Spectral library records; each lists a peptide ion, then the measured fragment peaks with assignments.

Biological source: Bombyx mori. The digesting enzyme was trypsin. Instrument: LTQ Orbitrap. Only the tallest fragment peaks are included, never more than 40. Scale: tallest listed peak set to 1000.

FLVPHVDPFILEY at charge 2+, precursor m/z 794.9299
227.870; 303
284.328; 111
293.113; 156 y2-H2O
311.224; 88
331.409; 136
341.092; 168
345.756; 105
356.039; 134
365.987; 101
407.780; 165
424.207; 127 y3
445.229; 149
457.166; 102
464.265; 214
470.612; 146
587.204; 108
632.956; 111
639.867; 218 b11²⁺
645.326; 180
647.846; 172
654.855; 229
663.336; 721
668.538; 137
674.084; 126
690.388; 107
693.409; 151 b6
704.389; 1000 b12²⁺
776.425; 168
777.942; 157
781.416; 187 y6
781.777; 104
808.441; 115 b7
896.440; 92 y7
1079.662; 87
1080.789; 79
1165.644; 745 b10
1229.625; 157 y10
1244.880; 290
1278.726; 384 b11
1424.143; 89
Confidence: 90%